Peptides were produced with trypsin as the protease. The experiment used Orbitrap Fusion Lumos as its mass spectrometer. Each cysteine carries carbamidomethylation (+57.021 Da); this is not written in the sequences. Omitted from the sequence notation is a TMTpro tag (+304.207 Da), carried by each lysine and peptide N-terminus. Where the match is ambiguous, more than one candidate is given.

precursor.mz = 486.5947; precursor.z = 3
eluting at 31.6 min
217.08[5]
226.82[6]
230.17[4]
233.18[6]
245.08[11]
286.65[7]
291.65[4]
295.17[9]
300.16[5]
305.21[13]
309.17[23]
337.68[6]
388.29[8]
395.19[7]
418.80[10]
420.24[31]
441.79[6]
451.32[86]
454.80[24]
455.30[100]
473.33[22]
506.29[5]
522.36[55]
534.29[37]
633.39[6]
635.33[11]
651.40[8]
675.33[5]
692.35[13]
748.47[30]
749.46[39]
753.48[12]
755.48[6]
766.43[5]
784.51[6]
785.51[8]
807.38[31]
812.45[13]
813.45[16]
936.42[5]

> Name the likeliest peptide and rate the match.
DNTGDEAK, probability 99%

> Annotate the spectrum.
[(451.32, "y1"), (522.36, "y2"), (651.40, "y3"), (766.43, "y4"), (420.24, "b1"), (534.29, "b2"), (635.33, "b3"), (692.35, "b4"), (807.38, "b5"), (936.42, "b6"), (633.39, "y3-H2O"), (675.33, "b4-NH3"), (506.29, "a2"), (217.08, "internal DE-CO"), (245.08, "internal DE"), (305.21, "whole tag")]

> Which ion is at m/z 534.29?
That's b2 at m/z 534.29, in other words the first 2 residues (DN), charge 1+.

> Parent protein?
Ribonucleoside-diphosphate reductase (nrdA, Q6MLM3), residues 317 to 324.

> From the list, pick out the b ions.
b1, b2, b3, b4, b5 and b6.